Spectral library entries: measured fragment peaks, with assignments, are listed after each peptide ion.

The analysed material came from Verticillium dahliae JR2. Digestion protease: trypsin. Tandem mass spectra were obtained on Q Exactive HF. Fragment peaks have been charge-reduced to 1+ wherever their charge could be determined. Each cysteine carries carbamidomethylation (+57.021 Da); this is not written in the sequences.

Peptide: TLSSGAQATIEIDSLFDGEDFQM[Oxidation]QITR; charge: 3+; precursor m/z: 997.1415
215.139=52 b2
222.893=18
229.119=8 internal ID
235.107=11 internal FD-28
243.108=10
243.134=11 internal IE
263.103=10 internal FD
276.135=10 internal FQ
276.167=95 y2
298.140=34 internal IDS-18
302.098=7 internal DGE
316.152=10 internal IDS
340.148=8
389.250=34 y3
417.129=9
471.245=7 internal IEID
499.250=11 b6-18
502.225=7
517.316=36 y4
564.190=9
572.294=7
585.262=9
600.342=23 y5-64
627.308=9 b7-18
645.319=19 b7
664.350=52 y5
665.340=10
698.344=34 b8-18
716.359=39 b8
728.405=33 y6-64
775.370=7 y6-17
781.380=10
792.409=48 y6
799.390=31 b9-18
817.399=11 b9
845.395=8
875.481=42
876.471=10
894.461=16
912.471=50 b10-18
930.480=20 b10
939.468=44 y7
990.504=53 y8-64
1041.505=20 b11-18
1054.500=93 y8
1059.525=46 b11
1119.520=10
1154.585=7 b12-18
1172.608=8 b12
1176.560=59 y10-64
1183.532=23 y9
1240.550=100 y10
1271.653=8
1291.606=52
1292.584=28 y23-17^2+
1338.588=7 y11-17
1350.007=11
1355.590=75 y11
1356.616=56
1438.657=67 y12-64
1467.728=20
1484.637=8 y12-18
1502.650=65 y12
1702.740=7 y14
Est. probability: 99%

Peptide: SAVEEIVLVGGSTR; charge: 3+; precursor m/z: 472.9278
101.012=1
120.081=2
129.102=3
131.082=10 a2
136.076=2
143.117=2
152.302=1
158.093=2 y1-17
159.076=7 b2
173.129=2
175.119=12 y1
185.165=8 internal IV-28
185.182=1
201.123=2 internal VE-28
203.086=1
213.124=1
213.159=5 internal IV
229.118=6 internal VE
250.323=1
258.143=9 b3
259.092=8 internal EE
260.197=1
327.082=1
358.159=7 internal VEE
369.178=2 b4-18
372.176=6 internal EEI
387.187=2 b4
399.153=1
417.153=1
420.222=15 y4
446.288=6
460.214=2 y5-17
471.245=2 internal VEEI
477.242=100 y5
498.220=6 b5-18
516.229=19 b5
576.310=47 y6
601.322=2 a6
611.304=6 b6-18
615.300=2
629.313=15 b6
689.396=21 y7
710.368=2 b7-18
728.383=9 b7
788.455=3 y8
831.492=1
1336.310=2
Est. probability: 99%

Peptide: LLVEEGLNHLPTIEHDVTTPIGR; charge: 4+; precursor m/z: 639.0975
183.150=2
185.165=6 internal LV-28
199.181=70 a2
201.124=14 internal VT
210.026=5
213.160=2 internal LV
223.156=3 internal HL-28
227.176=34 b2
229.119=13 internal VE
243.134=2 internal IE
251.151=4 internal HL
252.110=7 internal NH
253.092=5 internal HD
326.244=2 b3
365.192=8 internal LNH
425.250=3 y4-17
442.278=25 y4
535.295=6
543.324=14 y5
551.262=4
562.786=4 y10^2+
619.327=3 y11^2+
644.374=44 y6
662.293=3
664.341=8
680.302=6
693.320=6 internal PTIEHD
694.351=3
709.374=3 y13-18^2+
719.378=6
744.052=5
744.455=9
774.929=7 y14^2+
777.080=8
779.367=10
794.382=2
825.440=2
858.468=49 y8
860.482=3
864.455=4
875.428=2
892.454=23
900.975=5
980.463=5
995.531=49 y9
1050.045=4 y19^2+
1051.506=2
1090.545=2
1093.537=2
1124.580=11 y10
1125.563=6
1332.674=9
1338.668=4
1435.754=100 y13
1549.814=8
1584.762=18
1685.886=9 y15
1970.042=13 y18
2099.090=12 y19
2210.123=10 y20-18
2309.193=3 y21-18
2327.199=33 y21
2440.286=6 y22
2969.794=34
Est. probability: 99%